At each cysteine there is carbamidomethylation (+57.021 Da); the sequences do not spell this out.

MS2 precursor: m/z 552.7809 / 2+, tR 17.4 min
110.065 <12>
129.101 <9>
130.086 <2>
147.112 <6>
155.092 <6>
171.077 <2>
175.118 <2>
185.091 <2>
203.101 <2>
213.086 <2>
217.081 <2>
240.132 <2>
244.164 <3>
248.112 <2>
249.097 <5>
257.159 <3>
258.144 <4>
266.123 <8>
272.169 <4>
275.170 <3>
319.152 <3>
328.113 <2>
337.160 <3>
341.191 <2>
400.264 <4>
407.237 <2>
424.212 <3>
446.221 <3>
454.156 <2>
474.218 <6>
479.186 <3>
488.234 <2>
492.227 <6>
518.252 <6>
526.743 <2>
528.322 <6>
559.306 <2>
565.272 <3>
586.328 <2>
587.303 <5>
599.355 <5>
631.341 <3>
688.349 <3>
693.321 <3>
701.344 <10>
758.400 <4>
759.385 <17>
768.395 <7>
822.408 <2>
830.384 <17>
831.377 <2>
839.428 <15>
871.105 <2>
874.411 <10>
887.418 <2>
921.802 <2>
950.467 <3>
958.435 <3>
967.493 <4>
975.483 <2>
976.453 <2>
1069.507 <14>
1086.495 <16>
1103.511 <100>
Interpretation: HQAHINEQK (confident)
PTMs: none | Calculated monoisotopic mass: 1103.5472 Da | Intensity explained: 34% | Bonds covered: 8 of 8 | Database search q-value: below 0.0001 | Source protein: Uncharacterized protein (g.16097, A0A1B6G5A7) | Position in protein: 77-85
Interpreted peaks:
y1-H2O	129.101
y1-NH3	130.086
y1	147.112
b2-H2O	248.112
b2-NH3	249.097
y2-H2O	257.159
y2-NH3	258.144
b2	266.123
y2	275.170
b3-H2O	319.152
b3	337.160
a4	446.221
b4	474.218
y4	518.252
a5	559.306
b5	587.303
y5	631.341
b6	701.344
y6	768.395
y7-NH3	822.408
b7	830.384
y7	839.428
y8-NH3	950.467
b8	958.435
y8	967.493

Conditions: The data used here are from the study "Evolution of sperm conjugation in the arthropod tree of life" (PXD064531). Recorded for this sample: organism: Cuerna striata; material: spermatostyles (pooled from several males); extract: SDS-PAGE gel slice, in-gel tryptic digest; fraction: gel slice 3. Proteins were subjected to digestion with trypsin. What were the spectra measured on? Orbitrap Fusion Lumos.